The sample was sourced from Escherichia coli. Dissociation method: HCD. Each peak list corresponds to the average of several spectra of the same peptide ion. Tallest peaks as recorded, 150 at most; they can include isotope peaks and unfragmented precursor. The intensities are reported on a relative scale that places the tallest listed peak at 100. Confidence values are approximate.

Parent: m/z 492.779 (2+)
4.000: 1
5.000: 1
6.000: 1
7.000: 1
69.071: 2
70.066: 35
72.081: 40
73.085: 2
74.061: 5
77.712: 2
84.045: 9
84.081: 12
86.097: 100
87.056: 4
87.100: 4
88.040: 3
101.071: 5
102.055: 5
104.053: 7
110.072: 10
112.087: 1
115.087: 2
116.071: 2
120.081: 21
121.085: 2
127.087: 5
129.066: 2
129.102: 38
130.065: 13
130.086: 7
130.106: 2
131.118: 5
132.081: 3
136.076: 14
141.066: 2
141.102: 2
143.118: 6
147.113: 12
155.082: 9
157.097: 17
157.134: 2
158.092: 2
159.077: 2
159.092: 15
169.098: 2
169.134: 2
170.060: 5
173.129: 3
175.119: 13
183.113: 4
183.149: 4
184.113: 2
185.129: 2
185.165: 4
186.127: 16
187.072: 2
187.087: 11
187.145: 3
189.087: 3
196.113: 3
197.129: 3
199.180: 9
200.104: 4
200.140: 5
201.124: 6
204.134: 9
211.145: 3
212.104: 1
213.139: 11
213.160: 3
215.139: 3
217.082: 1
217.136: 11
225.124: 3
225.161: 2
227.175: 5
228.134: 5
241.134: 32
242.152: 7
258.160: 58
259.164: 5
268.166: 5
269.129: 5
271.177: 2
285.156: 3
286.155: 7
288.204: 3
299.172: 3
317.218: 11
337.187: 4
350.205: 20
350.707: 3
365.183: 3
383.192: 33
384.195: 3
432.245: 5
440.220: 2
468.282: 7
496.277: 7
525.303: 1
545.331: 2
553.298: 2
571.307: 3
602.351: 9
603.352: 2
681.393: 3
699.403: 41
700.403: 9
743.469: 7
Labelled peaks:
  147.11 y1
  204.13 y2
  317.22 y3
  432.25 y4
  545.33 y5
  602.35 y6
  699.40 y7
  350.21 y7 2+
  286.16 b2
  129.10 y1-H2O
  130.09 y1-NH3
  186.13 y2-H2O
  681.39 y7-H2O
  258.16 a2
  127.09 internal-PG-CO
  155.08 internal-PG
  169.13 internal-VP-CO
  197.13 internal-VP
  268.17 internal-PGL
  383.19 internal-PGLD
  496.28 internal-PGLDI
  553.30 internal-PGLDIG
  70.07 imm(P)
  72.08 imm(V)
  84.08 imm(K-NH3)
  86.10 imm(L/I)
  88.04 imm(D)
  159.09 imm(W)
  73.09 imm(V) isotope
  87.10 imm(L/I) isotope
  130.11 y1-H2O isotope
  259.16 a2 isotope
  350.71 y7 2+ isotope
  384.20 internal-PGLD isotope
  603.35 y6 isotope
  700.40 y7 isotope
Top candidate: WVPGLDIGK
Reliability: secure
Calculated monoisotopic mass: 983.5440 Da
Bonds covered: 7 of 8
Species: Escherichia coli